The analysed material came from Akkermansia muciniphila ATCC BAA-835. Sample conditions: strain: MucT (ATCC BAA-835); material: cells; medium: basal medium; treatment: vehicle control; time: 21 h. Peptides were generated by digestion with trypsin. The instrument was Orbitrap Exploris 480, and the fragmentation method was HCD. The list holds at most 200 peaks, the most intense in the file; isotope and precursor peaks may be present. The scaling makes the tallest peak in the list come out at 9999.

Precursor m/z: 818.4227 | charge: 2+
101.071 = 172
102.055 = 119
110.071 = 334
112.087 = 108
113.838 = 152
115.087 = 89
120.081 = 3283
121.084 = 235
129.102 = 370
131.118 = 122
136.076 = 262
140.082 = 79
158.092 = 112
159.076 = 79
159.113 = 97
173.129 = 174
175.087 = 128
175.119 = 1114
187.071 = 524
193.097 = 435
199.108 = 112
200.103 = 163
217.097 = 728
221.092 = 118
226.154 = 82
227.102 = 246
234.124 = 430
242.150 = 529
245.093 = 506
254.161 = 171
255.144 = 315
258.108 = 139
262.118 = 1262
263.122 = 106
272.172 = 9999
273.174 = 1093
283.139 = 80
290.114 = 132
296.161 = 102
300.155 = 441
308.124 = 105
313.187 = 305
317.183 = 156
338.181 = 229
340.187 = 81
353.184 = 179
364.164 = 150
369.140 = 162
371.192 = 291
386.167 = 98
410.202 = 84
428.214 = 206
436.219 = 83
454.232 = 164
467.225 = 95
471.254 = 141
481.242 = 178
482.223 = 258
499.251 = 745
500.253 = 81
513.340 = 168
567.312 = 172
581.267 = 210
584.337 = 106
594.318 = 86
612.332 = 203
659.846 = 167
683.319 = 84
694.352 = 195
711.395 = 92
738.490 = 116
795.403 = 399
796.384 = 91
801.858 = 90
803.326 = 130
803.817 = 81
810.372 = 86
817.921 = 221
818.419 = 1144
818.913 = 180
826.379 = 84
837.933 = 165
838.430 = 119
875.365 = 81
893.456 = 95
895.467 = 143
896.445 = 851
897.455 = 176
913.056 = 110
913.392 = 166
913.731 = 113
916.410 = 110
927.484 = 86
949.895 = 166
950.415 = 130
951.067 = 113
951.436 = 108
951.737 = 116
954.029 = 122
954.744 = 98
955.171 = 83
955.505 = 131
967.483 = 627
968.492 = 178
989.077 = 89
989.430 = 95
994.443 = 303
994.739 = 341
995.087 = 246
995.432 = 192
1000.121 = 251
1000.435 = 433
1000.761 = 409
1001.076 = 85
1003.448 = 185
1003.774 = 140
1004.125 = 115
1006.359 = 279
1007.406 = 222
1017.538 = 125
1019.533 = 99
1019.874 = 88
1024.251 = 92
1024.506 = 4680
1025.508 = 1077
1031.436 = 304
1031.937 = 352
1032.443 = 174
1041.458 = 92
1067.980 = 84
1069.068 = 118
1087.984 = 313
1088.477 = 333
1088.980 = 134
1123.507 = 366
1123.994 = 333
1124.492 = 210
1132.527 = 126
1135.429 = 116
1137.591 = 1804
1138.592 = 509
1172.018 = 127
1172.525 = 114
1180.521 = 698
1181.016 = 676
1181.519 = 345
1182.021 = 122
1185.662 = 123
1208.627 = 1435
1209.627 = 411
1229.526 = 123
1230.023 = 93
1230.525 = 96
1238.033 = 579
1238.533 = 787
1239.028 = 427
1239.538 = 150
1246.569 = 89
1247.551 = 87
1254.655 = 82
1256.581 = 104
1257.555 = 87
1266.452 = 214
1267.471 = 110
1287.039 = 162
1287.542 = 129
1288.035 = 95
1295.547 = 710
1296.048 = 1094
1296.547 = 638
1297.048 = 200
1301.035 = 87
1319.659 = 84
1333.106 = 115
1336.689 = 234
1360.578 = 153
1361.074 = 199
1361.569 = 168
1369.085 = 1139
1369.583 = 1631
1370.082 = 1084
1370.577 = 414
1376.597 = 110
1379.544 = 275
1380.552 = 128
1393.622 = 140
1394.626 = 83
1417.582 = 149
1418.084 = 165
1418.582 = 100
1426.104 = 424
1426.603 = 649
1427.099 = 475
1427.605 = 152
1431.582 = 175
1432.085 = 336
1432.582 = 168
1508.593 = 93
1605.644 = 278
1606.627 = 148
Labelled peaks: 175.119 = y1, 338.181 = y2, 467.225 = y3, 581.267 = y4, 694.352 = y5, 795.403 = y6, 896.445 = y7, 967.483 = y8, 1024.506 = y9, 1137.591 = y10, 1208.627 = y11, 1336.689 = y12, 187.071 = b2, 300.155 = b3, 428.214 = b4, 499.251 = b5, 612.332 = b6, 158.092 = y1-NH3, 1319.659 = y12-NH3, 659.846 = y12-H2O 2+, 410.202 = b4-H2O, 481.242 = b5-H2O, 482.223 = b5-NH3, 159.076 = a2, 471.254 = a5, 584.337 = a6, 818.419 = precursor 2+, 242.150 = internal AIG, 313.187 = internal LQA, 353.184 = internal ELQ-H2O, 371.192 = internal ELQ, 101.071 = imm Q, 102.055 = imm E, 112.087 = imm R-NH3, 136.076 = imm Y, 500.253 = b5 isotope, 897.455 = y7 isotope, 968.492 = y8 isotope, 1025.508 = y9 isotope, 1138.592 = y10 isotope, 1209.627 = y11 isotope
Sequences that fit:
1) GELQAIGATTLNEYR (99%)
PTMs: none
Molecular formula: C70H114N20O25
Calculated mass: 1634.8264 Da
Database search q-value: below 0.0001
Source protein: ATPase AAA-2 domain protein (Amuc_0059, B2ULB6)
Location: 336-350
Species: Akkermansia muciniphila
Further peaks fit a co-eluting peptide: GYSVNAASEGKDALGEVTVHVDFGQPKPIVGK (4+, m/z 818.17): 221.092 = b2, 308.124 = b3, 513.340 = y5, 738.490 = y7, 1185.662 = y11